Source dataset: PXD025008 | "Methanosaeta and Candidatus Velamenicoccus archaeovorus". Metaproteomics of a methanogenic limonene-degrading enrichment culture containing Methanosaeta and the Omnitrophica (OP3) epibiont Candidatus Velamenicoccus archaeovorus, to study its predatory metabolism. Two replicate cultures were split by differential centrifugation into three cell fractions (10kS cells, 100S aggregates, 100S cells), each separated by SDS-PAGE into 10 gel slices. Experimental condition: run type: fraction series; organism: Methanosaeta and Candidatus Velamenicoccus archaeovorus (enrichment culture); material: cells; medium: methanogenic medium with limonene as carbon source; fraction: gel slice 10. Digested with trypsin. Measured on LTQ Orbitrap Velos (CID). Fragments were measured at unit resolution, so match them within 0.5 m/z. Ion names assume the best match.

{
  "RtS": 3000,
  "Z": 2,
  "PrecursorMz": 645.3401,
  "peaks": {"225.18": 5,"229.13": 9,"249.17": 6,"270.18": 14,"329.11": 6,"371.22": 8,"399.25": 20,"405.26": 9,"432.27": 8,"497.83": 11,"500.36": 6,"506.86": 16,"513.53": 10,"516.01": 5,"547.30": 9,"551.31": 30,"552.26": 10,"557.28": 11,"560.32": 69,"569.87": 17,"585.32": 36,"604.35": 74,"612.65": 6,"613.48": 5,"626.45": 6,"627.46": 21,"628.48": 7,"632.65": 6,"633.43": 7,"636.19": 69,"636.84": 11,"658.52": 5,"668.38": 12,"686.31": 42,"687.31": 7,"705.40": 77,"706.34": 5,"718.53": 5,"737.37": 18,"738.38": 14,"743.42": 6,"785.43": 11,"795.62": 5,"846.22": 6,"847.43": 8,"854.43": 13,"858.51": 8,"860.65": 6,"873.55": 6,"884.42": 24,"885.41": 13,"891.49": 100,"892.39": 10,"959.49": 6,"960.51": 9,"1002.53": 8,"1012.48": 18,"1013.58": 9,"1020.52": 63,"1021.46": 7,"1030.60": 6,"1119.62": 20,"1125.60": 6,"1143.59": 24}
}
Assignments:
432.27 → y4
547.30 → y5
604.35 → y6
705.40 → y7
891.49 → y8
1020.52 → y9
1119.62 → y10
560.32 → y10++
270.18 → b3
399.25 → b4
585.32 → b5
686.31 → b6
743.42 → b7
858.51 → b8
959.49 → b9
1030.60 → b10
1143.59 → b11
873.55 → y8-H2O
551.31 → y10-H2O++
668.38 → b6-H2O
1012.48 → b10-H2O
1125.60 → b11-H2O
371.22 → a4
557.28 → a5
1002.53 → y9-H2O or a10
636.19 → p-H2O++
706.34 → y7 isotope
892.39 → y8 isotope
1013.58 → b10-H2O isotope
1021.46 → y9 isotope
Matches:
1. GIVEWTGDTALK: 99%
Modifications: none; Elemental formula: C58H92N14O19; Calculated mass: 1288.6663 Da; Precursor error: -0.5 ppm; Share of listed intensity explained: 71%; Bonds covered: 10 of 11; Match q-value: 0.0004; Precursor neutral mass: 1288.666 Da